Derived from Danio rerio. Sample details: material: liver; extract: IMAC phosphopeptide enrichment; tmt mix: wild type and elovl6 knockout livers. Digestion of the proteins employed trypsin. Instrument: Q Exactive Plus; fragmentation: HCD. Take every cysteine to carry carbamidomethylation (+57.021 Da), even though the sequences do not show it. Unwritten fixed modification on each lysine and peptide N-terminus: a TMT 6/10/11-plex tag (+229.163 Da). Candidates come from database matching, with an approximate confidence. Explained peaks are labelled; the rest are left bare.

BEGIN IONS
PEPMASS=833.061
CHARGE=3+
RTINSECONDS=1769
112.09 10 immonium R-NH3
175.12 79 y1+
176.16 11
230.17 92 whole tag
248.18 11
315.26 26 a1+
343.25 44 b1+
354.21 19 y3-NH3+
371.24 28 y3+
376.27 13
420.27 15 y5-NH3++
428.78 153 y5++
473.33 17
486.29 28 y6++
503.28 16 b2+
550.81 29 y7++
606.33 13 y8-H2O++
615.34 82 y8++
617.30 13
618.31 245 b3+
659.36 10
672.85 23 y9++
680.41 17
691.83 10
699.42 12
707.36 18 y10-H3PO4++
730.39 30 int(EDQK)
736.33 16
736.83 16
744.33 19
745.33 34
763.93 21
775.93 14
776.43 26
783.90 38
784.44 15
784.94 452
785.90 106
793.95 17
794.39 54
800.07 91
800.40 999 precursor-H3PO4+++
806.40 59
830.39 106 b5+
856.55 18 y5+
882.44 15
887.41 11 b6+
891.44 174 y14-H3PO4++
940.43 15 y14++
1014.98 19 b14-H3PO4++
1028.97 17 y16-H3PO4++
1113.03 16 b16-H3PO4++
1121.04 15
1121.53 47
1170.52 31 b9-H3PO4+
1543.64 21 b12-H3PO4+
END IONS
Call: ICDPDGVS(ph)DEEDQKPVR
Probability correct: 99%
Other candidates: none found
Modified residues: phosphorylation on S8; Elemental formula: C95[13C]8H168N25[15N]2O40PS; Calculated mass: 2496.1609 Da; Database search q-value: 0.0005; Source protein: Protein cramped-like (cramp1, A0A8M1RIJ0); Taxon: Danio rerio; Stretches of unproven order: P4-D5, V7-S8, Q13-K14, P15-V16